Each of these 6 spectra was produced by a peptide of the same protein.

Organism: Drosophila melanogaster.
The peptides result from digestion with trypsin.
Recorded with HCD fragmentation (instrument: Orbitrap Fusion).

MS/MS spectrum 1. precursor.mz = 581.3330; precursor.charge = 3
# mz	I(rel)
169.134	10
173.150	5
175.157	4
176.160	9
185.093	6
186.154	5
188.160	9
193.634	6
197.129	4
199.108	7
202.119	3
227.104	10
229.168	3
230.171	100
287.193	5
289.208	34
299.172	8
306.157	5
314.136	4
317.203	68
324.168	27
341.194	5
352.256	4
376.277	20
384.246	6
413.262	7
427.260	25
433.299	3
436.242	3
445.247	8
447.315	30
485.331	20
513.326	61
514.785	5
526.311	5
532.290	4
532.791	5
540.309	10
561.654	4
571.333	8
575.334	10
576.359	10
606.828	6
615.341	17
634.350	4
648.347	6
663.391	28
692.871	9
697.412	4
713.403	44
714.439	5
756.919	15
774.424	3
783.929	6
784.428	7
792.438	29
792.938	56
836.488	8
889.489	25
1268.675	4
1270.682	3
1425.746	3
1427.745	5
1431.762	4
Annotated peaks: 376.277 y1, 447.315 y2, 576.359 y3, 663.391 y4, 792.438 y5, 889.489 y6, 445.247 y6 2+, 615.341 y9 2+, 713.403 y11 2+, 317.203 b1, 513.326 b3, 697.412 b5, 427.260 b6 2+, 540.309 b8 2+, 648.347 b10 2+, 774.424 y5-H2O, 436.242 y6-H2O 2+, 514.785 y7-NH3 2+, 606.828 y9-NH3 2+, 836.488 b6-NH3, 289.208 a1, 485.331 a3, 575.334 precursor-H2O 3+, 169.134 internal PV-CO, 185.093 internal PS, 197.129 internal PV, 199.108 internal PE-CO, 227.104 internal PE, 314.136 internal PES, 341.194 internal PSR, 230.171 whole tag
Leading candidate: (tmt)-SPVPSRPESEAK(tmt)
Confidence in the match: 0.99
Competing matches: none found

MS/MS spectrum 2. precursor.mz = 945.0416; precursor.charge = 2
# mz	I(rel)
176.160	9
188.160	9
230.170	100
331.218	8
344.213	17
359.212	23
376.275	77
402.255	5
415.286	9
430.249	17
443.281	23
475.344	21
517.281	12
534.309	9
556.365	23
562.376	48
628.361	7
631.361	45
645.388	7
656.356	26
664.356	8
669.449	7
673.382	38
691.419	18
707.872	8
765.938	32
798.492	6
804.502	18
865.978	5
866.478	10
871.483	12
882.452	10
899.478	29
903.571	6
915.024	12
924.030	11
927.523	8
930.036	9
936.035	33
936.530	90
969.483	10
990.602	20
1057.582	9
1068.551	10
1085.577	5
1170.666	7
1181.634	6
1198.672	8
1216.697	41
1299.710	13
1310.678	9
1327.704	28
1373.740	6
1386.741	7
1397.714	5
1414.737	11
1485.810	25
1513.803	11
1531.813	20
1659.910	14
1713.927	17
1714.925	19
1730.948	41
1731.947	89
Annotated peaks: 376.275 y1, 475.344 y2, 562.376 y3, 691.419 y4, 804.502 y5, 903.571 y6, 990.602 y7, 1216.697 y9, 765.938 y12 2+, 359.212 b1, 430.249 b2, 517.281 b3, 673.382 b4, 899.478 b6, 1085.577 b8, 1198.672 b9, 1327.704 b10, 664.356 b10 2+, 1414.737 b11, 707.872 b11 2+, 1513.803 b12, 443.281 y6-H2O 2+, 656.356 b4-NH3, 882.452 b6-NH3, 969.483 b7-NH3, 1068.551 b8-NH3, 1181.634 b9-NH3, 1310.678 b10-NH3, 1397.714 b11-NH3, 331.218 a1, 402.255 a2, 645.388 a4, 871.483 a6, 1057.582 a8, 1170.666 a9, 1299.710 a10, 1386.741 a11, 1485.810 a12, 936.035 precursor-H2O 2+, 936.530 precursor-NH3 2+, 230.170 whole tag
Leading candidate: (tmt)-EASRPESVLESVK(tmt)
Confidence in the match: 0.99
Competing matches: none found

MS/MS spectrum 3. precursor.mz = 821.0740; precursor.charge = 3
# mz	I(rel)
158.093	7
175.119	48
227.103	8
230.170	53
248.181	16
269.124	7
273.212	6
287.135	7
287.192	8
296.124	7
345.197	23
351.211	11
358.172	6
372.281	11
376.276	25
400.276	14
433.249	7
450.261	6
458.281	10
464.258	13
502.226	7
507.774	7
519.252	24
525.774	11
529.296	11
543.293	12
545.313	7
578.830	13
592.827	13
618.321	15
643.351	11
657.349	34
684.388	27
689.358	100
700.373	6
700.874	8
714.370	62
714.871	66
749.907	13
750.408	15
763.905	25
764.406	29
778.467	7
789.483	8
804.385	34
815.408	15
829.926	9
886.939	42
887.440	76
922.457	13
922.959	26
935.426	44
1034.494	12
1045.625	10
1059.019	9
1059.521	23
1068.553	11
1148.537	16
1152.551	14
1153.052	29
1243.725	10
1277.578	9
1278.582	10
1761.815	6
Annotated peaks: 175.119 y1, 519.252 y5, 618.321 y6, 689.358 y7, 804.385 y8, 935.426 y9, 1034.494 y10, 1148.537 y11, 1277.578 y12, 1059.019 y20 2+, 345.197 b1, 458.281 b2, 545.313 b3, 351.211 b4 2+, 464.258 b6 2+, 507.774 b7 2+, 543.293 b8 2+, 592.827 b9 2+, 657.349 b10 2+, 714.370 b11 2+, 763.905 b12 2+, 886.939 b14 2+, 922.457 b15 2+, 158.093 y1-NH3, 287.135 y2-NH3, 358.172 y3-NH3, 502.226 y5-NH3, 684.388 b4-NH3, 1068.553 b8-NH3, 815.408 precursor-NH3 3+, 227.103 internal PE, 230.170 whole tag, 714.871 b11 2+ M+1, 764.406 b12 2+ M+1, 887.440 b14 2+ M+1, 922.959 b15 2+ M+1, 1278.582 y12 M+1
Leading candidate: (tmt)-DISRPESAVENVMDAVGSAER
Confidence in the match: 0.99
Competing matches: none found

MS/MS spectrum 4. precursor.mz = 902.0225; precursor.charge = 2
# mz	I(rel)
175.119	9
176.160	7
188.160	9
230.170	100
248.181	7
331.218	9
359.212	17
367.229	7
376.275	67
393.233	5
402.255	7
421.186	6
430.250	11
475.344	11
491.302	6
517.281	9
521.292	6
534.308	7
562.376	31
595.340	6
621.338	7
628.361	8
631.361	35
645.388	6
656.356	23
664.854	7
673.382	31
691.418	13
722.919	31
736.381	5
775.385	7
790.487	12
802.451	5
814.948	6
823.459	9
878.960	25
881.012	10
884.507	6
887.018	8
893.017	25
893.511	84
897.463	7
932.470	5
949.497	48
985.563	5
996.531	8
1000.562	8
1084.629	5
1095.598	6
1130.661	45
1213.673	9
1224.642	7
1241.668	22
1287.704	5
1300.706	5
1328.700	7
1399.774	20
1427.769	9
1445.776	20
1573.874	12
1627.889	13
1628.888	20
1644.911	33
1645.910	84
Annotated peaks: 376.275 y1, 475.344 y2, 562.376 y3, 691.418 y4, 790.487 y5, 1130.661 y9, 722.919 y12 2+, 359.212 b1, 430.250 b2, 517.281 b3, 673.382 b4, 1241.668 b10, 621.338 b10 2+, 1328.700 b11, 664.854 b11 2+, 1427.769 b12, 656.356 b4-NH3, 897.463 b7-NH3, 996.531 b8-NH3, 1095.598 b9-NH3, 1224.642 b10-NH3, 331.218 a1, 402.255 a2, 645.388 a4, 1213.673 a10, 1300.706 a11, 1399.774 a12, 893.017 precursor-H2O 2+, 893.511 precursor-NH3 2+, 230.170 whole tag
Leading candidate: (tmt)-EASRPGSVVESVK(tmt)
Confidence in the match: 0.99
Competing matches: none found

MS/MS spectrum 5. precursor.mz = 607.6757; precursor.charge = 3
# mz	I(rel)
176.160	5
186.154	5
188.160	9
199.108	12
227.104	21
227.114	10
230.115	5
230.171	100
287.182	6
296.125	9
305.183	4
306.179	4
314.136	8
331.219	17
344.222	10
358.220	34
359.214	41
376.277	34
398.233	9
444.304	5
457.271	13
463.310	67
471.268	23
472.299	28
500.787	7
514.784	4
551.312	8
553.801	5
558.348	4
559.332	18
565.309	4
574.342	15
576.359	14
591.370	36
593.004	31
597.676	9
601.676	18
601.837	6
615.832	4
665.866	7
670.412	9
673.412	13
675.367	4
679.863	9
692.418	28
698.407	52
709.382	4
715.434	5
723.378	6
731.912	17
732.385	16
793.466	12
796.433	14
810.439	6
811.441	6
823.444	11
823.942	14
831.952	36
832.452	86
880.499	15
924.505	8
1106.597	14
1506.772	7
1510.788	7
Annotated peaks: 376.277 y1, 463.310 y2, 591.370 y3, 692.418 y4, 793.466 y5, 880.499 y6, 1106.597 y8, 553.801 y8 2+, 675.367 y10 2+, 731.912 y11 2+, 359.214 b1, 472.299 b2, 559.332 b3, 715.434 b4, 358.220 b4 2+, 471.268 b6 2+, 514.784 b7 2+, 565.309 b8 2+, 615.832 b9 2+, 679.863 b10 2+, 723.378 b11 2+, 574.342 y3-NH3, 287.182 y3-H2O 2+, 698.407 b4-NH3, 398.233 b5-NH3 2+, 924.505 b6-NH3, 331.219 a1, 444.304 a2, 601.676 precursor-H2O 3+, 199.108 internal PE-CO, 227.104 internal PE, 230.115 internal TQ, 296.125 internal PES-H2O, 314.136 internal PES, 230.171 whole tag
Leading candidate: (tmt)-ELSRPESTTQSK(tmt)
Confidence in the match: 0.99
Competing matches: none found

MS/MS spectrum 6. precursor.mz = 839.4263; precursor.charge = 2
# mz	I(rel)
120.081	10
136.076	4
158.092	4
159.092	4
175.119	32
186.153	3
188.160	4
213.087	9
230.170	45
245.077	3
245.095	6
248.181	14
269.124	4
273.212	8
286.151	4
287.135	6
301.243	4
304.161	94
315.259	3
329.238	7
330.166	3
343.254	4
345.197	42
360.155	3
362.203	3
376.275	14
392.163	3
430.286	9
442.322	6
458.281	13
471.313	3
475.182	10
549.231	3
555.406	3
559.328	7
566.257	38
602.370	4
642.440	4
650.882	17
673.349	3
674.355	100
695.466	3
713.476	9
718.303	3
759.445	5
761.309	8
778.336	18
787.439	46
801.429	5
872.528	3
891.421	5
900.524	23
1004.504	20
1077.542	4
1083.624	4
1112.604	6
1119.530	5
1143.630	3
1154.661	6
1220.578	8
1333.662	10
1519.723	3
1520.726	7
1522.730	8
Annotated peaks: 175.119 y1, 304.161 y2, 566.257 y4, 778.336 y6, 891.421 y7, 1004.504 y8, 1119.530 y9, 1220.578 y10, 1333.662 y11, 345.197 b1, 458.281 b2, 559.328 b3, 674.355 b4, 787.439 b5, 900.524 b6, 1112.604 b8, 158.092 y1-NH3, 286.151 y2-H2O, 287.135 y2-NH3, 549.231 y4-NH3, 761.309 y6-NH3, 430.286 a2, 759.445 a5, 872.528 a6, 213.087 internal PD, 245.077 internal DE, 330.166 internal ITD, 360.155 internal PDF, 475.182 internal PDFD, 120.081 imm(F), 230.170 whole tag
Leading candidate: (tmt)-DITDIIPDFDER
Confidence in the match: 0.99
Competing matches: none found

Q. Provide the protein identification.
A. Microtubule-associated protein futsch (futsch, Q9W596).